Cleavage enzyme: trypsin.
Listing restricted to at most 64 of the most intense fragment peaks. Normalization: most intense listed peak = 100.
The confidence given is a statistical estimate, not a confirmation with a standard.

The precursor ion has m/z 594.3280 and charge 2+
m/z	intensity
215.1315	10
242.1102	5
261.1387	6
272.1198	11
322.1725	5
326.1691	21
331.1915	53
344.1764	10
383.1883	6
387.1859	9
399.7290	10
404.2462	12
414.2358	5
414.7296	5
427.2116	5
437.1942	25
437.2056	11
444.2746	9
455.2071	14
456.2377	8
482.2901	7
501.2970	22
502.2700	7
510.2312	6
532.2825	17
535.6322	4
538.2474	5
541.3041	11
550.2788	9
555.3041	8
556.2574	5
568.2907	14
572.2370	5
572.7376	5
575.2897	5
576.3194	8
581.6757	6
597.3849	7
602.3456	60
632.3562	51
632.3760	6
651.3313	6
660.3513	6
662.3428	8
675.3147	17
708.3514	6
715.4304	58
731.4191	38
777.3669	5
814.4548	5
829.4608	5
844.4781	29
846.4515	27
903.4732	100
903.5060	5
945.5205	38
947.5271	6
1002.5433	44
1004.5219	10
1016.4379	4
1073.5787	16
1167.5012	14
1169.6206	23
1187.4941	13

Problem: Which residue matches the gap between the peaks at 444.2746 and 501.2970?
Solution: That is a gap of 57.0224, so it matches glycine (G) (residue mass 57.0215).

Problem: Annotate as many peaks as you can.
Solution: y3 +PSK 331.1915, y4 +L 444.2746, y5 +G 501.2970, y6 +T 602.3456, y7 +L 715.4304, y8 +E 844.4781, y9 +T 945.5205, b3 +ELT 344.1764, y8-NH3^2+ 414.2358, b3-H2O 326.1691, b4-H2O 455.2071, b5-H2O 568.2907

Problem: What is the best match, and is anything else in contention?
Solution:
1) ELTELTGLPSK: 0.99

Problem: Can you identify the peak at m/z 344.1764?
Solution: The signal at m/z 344.1764 corresponds to b3, namely the first 3 residues (ELT), charge 1+.

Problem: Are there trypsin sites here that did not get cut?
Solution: Zero.

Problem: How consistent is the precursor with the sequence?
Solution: The theoretical value, m/z 594.3295, yields a relative error of -2.6 ppm.

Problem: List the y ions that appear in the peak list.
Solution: y3, y4, y5, y6, y7, y8 and y9.